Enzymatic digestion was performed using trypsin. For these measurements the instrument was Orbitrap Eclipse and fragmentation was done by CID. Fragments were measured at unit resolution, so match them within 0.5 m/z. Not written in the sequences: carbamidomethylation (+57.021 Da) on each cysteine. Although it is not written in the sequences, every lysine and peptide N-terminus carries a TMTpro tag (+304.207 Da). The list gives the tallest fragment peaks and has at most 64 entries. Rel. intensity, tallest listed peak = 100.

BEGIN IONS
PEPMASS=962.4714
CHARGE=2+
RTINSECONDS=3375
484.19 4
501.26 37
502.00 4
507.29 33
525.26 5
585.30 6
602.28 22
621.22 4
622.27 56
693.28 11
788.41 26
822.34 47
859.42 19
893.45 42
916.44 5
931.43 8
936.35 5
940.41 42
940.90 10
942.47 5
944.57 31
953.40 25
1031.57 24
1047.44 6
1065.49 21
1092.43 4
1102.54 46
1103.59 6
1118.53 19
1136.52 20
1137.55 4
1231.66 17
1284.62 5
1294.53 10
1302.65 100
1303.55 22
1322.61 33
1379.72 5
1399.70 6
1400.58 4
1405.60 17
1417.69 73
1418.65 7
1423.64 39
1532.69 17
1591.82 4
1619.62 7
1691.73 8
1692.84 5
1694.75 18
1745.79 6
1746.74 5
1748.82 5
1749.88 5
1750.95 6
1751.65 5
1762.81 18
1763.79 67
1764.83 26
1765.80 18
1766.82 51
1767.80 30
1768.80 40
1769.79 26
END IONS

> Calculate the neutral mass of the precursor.
The neutral mass is 1922.928 Da, from (m/z − 1.00728) × 2.

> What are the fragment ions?
501.26 → y(5)
602.28 → y(6)
788.41 → y(7)
859.42 → y(8)
1031.57 → y(10)
1102.54 → y(11)
1231.66 → y(12)
1302.65 → y(13)
1417.69 → y(14)
1532.69 → y(15)
507.29 → b(2)
622.27 → b(3)
693.28 → b(4)
822.34 → b(5)
893.45 → b(6)
1065.49 → b(8)
1136.52 → b(9)
1322.61 → b(10)
1423.64 → b(11)
1591.82 → b(13)
484.19 → y(5)-NH3
585.30 → y(6)-NH3
942.47 → y(9)-H2O
1284.62 → y(13)-H2O
1399.70 → y(14)-H2O
1047.44 → b(8)-H2O
1118.53 → b(9)-H2O
1405.60 → b(11)-H2O
936.35 → a(7)
1294.53 → a(10)
953.40 → parent-H2O^2
1103.59 → y(11) iso1
1137.55 → b(9) iso1
1303.55 → y(13) iso1
1418.65 → y(14) iso1

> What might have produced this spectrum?
SDDAEAATAWTPATGR
Certainty: high, 99%
Next best: -

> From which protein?
Siroheme synthase (KY5_1339c, A0A291Q4C4), residues 108 to 123; number of other genes with the same peptide: 1.

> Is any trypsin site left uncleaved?
None.